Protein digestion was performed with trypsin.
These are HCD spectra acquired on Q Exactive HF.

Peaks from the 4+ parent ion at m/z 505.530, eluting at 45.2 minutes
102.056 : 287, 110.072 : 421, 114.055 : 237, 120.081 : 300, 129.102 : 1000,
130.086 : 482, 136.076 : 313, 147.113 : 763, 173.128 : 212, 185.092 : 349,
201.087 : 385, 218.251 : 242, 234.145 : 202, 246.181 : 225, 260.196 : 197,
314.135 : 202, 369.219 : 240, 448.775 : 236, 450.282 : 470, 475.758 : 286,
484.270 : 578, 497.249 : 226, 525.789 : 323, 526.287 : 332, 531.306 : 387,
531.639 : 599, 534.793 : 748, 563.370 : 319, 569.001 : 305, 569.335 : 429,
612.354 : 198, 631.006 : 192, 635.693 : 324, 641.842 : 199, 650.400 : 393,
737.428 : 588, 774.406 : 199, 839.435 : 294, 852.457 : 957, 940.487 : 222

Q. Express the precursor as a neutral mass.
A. The expression (m/z − 1.00728) × 4 evaluates to 2018.091 Da.

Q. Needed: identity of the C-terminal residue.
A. Lysine, symbol K.

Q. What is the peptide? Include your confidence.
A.
  KPVRGLGSGDTVDSSIFRK	secure

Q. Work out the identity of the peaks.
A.
- 147.113: y1
- 450.282: y3
- 563.370: y4
- 650.400: y5
- 737.428: y6
- 369.219: y6++
- 852.457: y7
- 631.006: y18+++
- 484.270: b10++
- 534.793: b11++
- 641.842: b13++
- 129.102: y1-H2O
- 130.086: y1-NH3
- 839.435: y16-NH3++
- 475.758: b10-NH3++
- 525.789: b11-H2O++
- 120.081: imm. F
- 526.287: b11-H2O++ 13C

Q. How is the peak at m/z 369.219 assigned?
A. mz=369.219; ion=y6++; description=the last 6 residues (SSIFRK), charge 2+

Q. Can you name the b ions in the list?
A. b10, b11 and b13.